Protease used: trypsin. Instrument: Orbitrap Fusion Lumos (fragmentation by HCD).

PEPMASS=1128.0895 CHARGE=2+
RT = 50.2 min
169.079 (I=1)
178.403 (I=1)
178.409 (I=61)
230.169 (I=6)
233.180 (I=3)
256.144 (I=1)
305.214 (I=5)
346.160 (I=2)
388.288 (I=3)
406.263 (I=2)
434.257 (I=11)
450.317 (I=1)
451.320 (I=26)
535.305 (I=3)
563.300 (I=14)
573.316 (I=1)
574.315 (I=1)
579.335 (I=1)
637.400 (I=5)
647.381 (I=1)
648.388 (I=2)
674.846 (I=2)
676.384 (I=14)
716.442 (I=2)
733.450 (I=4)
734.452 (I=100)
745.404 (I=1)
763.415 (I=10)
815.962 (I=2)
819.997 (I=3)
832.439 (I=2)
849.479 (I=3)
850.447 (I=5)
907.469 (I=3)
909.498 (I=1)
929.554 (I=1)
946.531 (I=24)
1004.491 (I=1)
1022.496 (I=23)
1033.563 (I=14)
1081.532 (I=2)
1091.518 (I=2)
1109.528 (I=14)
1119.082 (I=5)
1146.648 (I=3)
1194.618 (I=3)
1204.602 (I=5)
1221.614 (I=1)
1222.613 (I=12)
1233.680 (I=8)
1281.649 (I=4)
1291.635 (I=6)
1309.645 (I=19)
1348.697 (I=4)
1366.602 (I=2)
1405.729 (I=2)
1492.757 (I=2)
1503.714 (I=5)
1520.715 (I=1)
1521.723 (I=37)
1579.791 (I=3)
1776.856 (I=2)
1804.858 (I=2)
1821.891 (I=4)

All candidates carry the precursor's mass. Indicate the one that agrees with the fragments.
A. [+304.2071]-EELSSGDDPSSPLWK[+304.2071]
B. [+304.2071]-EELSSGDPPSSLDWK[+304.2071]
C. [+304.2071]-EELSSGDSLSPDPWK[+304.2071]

Answer C: [+304.2071]-EELSSGDSLSPDPWK[+304.2071]. b and y ions matched to peaks: 17 for A, 17 for B and 24 for C.

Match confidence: near certain
Explained peaks: 734.45 y3, 1521.72 b12, 451.32 y1, 946.53 y5, 1022.50 b7, 1309.65 b10, 563.30 b2, 1109.53 b8, 1033.56 y6, 676.38 b3, 1222.61 b9, 434.26 b1, 763.42 b4, 1233.68 y8, 1291.64 b10-H2O, 637.40 y2, 850.45 b5, 1503.71 b12-H2O, 305.21 intact tag, 1204.60 b9-H2O, 1119.08 precursor-H2O++, 1281.65 a10, 1348.70 y9, 1194.62 a9, 849.48 y4, 907.47 b6, 1579.79 y12, 1146.65 y7, 535.31 a2, 1492.76 y11, 648.39 a3, 1804.86 b14, 406.26 a1, 1091.52 b8-H2O, 832.44 b5-H2O, 1405.73 y10, 716.44 y3-H2O, 1081.53 a8, 1776.86 a14, 745.40 b4-H2O, 1004.49 b7-H2O